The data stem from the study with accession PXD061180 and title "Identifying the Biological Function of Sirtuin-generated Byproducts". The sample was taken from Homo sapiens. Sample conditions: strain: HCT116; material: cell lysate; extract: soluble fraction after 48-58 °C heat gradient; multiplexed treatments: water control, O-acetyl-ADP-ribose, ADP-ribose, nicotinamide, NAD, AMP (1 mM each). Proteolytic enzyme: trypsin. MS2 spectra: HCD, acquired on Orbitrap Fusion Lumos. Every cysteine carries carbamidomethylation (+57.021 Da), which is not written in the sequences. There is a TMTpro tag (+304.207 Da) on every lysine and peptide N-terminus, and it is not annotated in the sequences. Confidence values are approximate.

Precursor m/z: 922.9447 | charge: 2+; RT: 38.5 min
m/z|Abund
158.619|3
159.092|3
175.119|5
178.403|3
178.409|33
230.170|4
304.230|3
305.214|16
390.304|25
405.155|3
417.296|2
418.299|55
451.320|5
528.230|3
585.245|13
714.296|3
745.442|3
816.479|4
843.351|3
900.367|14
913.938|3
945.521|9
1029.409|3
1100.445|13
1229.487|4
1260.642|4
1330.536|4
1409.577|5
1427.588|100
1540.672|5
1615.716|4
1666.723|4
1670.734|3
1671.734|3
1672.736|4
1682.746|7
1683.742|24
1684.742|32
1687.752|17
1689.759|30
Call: LPTEAEWEYSCR
Probability correct: 99%
Runners-up: none
Calculated monoisotopic mass: 1843.8735 Da; Cleavages seen: 8 of 11; Protein: Formylglycine-generating enzyme (SUMF1, Q8NBK3); Position in protein: 225-236; Protein's organism: Homo sapiens; Measured neutral mass: 1843.875 Da
Fragment ions: 159.092 [Imm-W]; 175.119 [y1]; 305.214 [cleaved tag]; 390.304 [a1]; 405.155 [y3-17]; 418.299 [b1]; 528.230 [internal PTEAE]; 585.245 [y4]; 745.442 [b4]; 816.479 [b5]; 900.367 [y6]; 913.938 [p-18^2+]; 945.521 [b6]; 1029.409 [y7]; 1100.445 [y8]; 1229.487 [y9]; 1260.642 [b8]; 1330.536 [y10]; 1409.577 [y11-18]; 1427.588 [y11]